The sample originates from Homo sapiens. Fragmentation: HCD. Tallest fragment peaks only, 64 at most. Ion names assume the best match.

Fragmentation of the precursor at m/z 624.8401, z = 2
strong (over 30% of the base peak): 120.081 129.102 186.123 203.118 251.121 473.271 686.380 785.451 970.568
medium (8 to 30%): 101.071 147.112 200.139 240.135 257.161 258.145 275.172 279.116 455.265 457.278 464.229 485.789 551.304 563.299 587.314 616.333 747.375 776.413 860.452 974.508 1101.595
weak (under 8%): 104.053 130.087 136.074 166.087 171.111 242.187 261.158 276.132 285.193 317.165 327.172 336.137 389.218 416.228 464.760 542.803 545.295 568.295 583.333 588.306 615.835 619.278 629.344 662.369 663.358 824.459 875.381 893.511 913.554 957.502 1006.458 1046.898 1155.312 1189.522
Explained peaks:
mz,ion
147.112,y1 +K
275.172,y2 +Q
473.271,y4 +PT
587.314,y5 +N
686.380,y6 +V
785.451,y7 +V
913.554,y8 +K
457.278,y8^2
970.568,y9 +G
485.789,y9^2
1101.595,y10 +M
551.304,y10^2
279.116,b2 +FM
336.137,b3 +G
464.229,b4 +K
563.299,b5 +V
662.369,b6 +V
776.413,b7 +N
974.508,b9 +PT
129.102,y1-H2O
130.087,y1-NH3
257.161,y2-H2O
258.145,y2-NH3
455.265,y4-H2O
542.803,y10-NH3^2
545.295,b5-H2O
251.121,a2
615.835,p-H2O^2
616.333,p-NH3^2
186.123,internal GK
285.193,internal GKV
317.165,internal MGK
101.071,Imm-Q
104.053,Imm-M
120.081,Imm-F
Best match: FMGKVVNPTQK
Estimated confidence: 99%
Competing matches: n/a
Elemental formula: C56H93N15O15S | Calculated monoisotopic mass: 1247.6696 Da | Mass error: -3.2 ppm | Backbone bonds with an ion: 9 of 10 | Protein match: Alpha-1-antitrypsin (SERPINA1, P01009) | Protein positions: 408-418 | Taxon: Homo sapiens